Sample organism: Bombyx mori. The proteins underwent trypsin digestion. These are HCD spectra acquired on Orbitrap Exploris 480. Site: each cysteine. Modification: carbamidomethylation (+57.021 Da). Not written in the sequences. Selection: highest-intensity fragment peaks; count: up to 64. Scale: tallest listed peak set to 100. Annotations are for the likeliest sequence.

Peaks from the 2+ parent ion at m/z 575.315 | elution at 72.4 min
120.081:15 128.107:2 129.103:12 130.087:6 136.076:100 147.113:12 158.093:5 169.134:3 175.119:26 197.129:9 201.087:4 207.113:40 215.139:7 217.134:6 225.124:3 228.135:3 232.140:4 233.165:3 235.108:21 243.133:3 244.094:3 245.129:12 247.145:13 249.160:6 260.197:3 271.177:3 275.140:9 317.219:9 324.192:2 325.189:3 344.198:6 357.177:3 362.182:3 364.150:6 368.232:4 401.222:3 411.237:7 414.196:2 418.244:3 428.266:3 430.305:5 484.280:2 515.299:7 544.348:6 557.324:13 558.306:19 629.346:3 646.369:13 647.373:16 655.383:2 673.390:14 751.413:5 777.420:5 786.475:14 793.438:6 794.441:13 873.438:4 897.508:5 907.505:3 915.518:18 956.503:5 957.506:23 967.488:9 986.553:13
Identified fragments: y1-H2O+ = 129.103, y1-NH3+ = 130.087, immonium Y = 136.076, y1+ = 147.113, AE internal = 201.087, a2+ = 207.113, EI-CO internal = 215.139, EI-H2O internal = 225.124, NL internal = 228.135, b2+ = 235.108, EI internal = 243.133, EN internal = 244.094, y2+ = 260.197, y3+ = 317.219, IEN internal = 357.177, b3+ = 364.150, y4+ = 430.305, y5+ = 544.348, y6-H2O+ = 655.383, y6+ = 673.390, y7+ = 786.475, y8-H2O+ = 897.508, y8+ = 915.518, y9+ = 986.553
Proposed sequence: YAEIENLGIK (secure, 99%)
Molecular formula: C52H84N12O17 | Calculated mass: 1148.6077 Da | Matched intensity: 51% | Measured neutral mass: 1148.615 Da | Stretches of unproven order: none